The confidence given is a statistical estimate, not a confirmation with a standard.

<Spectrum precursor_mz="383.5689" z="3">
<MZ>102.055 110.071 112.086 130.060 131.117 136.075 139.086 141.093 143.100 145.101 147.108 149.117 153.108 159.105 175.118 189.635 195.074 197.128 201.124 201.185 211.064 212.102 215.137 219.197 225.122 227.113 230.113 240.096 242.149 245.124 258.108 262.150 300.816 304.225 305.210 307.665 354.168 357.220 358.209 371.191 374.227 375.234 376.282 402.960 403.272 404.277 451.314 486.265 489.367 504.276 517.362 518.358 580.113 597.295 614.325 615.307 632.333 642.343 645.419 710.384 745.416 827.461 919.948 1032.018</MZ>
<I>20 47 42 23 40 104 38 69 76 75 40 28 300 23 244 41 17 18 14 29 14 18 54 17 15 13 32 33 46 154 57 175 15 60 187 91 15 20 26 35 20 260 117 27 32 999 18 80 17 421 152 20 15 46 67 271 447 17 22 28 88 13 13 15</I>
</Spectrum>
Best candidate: [iTRAQ8plex]-VIQEISR, confident, 99%
Mods: an iTRAQ 8-plex tag on the N-terminus; Theoretical neutral mass: 1147.6868 Da; Precursor mass error: -1.7 ppm; Intensity explained: 74%; Bonds covered: 6 of 6; Residues whose order the peaks leave open: none
Fragment annotation: E immonium (102.055), R-NH3 immonium (112.086), y1+ (175.118), internal IS (201.124), internal QE-CO (230.113), internal QE-H2O (240.096), internal IQ (242.149), y2-NH3+ (245.124), internal QE (258.108), y2+ (262.150), whole tag (305.210), y5-H2O++ (307.665), y3-H2O+ (357.220), y3-NH3+ (358.209), internal IQE (371.191), y3+ (375.234), a1+ (376.282), b1+ (404.277), y4-H2O+ (486.265), a2+ (489.367), y4+ (504.276), b2+ (517.362), b2+ 13C (518.358), y5-H2O+ (614.325), y5-NH3+ (615.307), y5+ (632.333), b3+ (645.419), y6+ (745.416)

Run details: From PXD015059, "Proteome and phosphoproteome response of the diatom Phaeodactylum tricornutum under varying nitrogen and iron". Sample from Phaeodactylum tricornutum. The sample: material: cells; fraction: fraction 2. Run on LTQ Orbitrap Velos.